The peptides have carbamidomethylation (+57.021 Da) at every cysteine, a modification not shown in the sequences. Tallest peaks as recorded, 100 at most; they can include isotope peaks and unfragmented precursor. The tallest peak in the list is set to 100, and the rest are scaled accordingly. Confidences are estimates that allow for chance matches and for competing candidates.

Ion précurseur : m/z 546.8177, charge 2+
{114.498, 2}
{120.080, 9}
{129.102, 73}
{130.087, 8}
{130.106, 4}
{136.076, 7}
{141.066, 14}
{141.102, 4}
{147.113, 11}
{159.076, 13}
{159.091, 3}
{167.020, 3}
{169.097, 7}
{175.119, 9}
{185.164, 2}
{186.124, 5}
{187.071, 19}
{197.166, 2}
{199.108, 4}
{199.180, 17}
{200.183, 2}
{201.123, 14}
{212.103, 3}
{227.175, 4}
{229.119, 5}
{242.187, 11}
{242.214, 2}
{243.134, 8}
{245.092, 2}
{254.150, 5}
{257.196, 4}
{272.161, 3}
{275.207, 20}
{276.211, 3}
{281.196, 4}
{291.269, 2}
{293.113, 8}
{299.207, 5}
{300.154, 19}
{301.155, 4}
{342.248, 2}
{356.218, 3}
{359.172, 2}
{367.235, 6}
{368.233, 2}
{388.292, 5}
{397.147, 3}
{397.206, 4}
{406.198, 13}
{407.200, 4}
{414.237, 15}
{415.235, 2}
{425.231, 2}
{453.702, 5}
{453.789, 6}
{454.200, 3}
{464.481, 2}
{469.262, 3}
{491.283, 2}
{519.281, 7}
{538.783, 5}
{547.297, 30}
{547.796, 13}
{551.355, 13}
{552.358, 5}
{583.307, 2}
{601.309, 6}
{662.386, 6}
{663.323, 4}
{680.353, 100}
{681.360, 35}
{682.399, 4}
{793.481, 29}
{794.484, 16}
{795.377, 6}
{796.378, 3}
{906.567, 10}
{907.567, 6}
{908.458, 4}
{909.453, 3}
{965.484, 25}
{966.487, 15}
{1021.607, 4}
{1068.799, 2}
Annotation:
mz,ion
129.102,y1-H2O
130.087,y1-NH3
130.106,y1-H2O 13C
136.076,Y immonium
147.113,y1
159.076,a2
187.071,b2
257.196,y2-H2O
272.161,a3
275.207,y2
276.211,y2 13C
300.154,b3
301.155,b3 13C
356.218,internal LIE
388.292,y3
406.198,internal IEY
407.200,internal IEY 13C
453.789,y7++
519.281,internal LIEY
551.355,y4
552.358,y4 13C
662.386,y5-H2O
793.481,y6
794.484,y6 13C
906.567,y7
907.567,y7 13C
Interpretation: ADLIEYLKK, very strong
PTMs: none | Molecular formula: C51H85N11O15 | Precursor mass error: -1.7 ppm | Cleavages seen: 6 of 8 | Precursor neutral mass: 1091.621 Da | Order taken from the database: A1-D2, I4-E5
Likely also present: KGLDPNFFR (2+, m/z 547.29): y1 175.119, b2 186.124, b3 299.207, b4 414.237, y5 680.353, y6 795.377, y7 908.458, y8 965.484

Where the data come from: Sample conditions: organism: Plasmodium falciparum. The enzyme used for digestion was trypsin. Fragmented using HCD.